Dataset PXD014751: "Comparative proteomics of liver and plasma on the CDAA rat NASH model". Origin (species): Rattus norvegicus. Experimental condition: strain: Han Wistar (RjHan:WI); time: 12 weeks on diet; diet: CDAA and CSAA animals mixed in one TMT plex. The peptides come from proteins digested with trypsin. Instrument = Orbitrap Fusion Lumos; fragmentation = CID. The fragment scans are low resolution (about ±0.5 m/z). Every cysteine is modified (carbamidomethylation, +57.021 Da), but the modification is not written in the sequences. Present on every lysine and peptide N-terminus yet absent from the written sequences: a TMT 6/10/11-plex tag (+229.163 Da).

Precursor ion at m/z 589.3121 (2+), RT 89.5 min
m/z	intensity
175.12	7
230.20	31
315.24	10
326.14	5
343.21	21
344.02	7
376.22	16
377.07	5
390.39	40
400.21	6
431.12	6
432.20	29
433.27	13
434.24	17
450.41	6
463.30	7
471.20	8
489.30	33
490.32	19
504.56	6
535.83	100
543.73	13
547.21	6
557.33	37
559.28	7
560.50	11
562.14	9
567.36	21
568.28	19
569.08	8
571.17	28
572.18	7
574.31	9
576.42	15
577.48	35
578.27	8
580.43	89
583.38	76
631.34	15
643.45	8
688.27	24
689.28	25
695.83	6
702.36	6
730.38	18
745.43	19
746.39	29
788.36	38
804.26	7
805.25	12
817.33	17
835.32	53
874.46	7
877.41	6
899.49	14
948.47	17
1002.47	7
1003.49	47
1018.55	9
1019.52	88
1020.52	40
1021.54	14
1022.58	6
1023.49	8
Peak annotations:
* 175.12 = y1
* 547.21 = y5
* 835.32 = y8
* 343.21 = b1
* 400.21 = b2
* 471.20 = b3
* 631.34 = b4
* 730.38 = b5
* 817.33 = b6
* 874.46 = b7
* 1003.49 = b8
* 431.12 = y4-17
* 689.28 = y6-18
* 315.24 = a1
* 702.36 = a5
* 580.43 = precursor-18^2
Match: IGACVSGER, firm, 99%
Calculated mass: 1176.6124 Da
Precursor error: -2.3 ppm
Explained intensity: 26%
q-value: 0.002
Source protein: Defensin alpha 4 (Np4, Q62714)
Position in protein: 68-76
Measured neutral mass: 1176.610 Da
Stretches of unproven order: none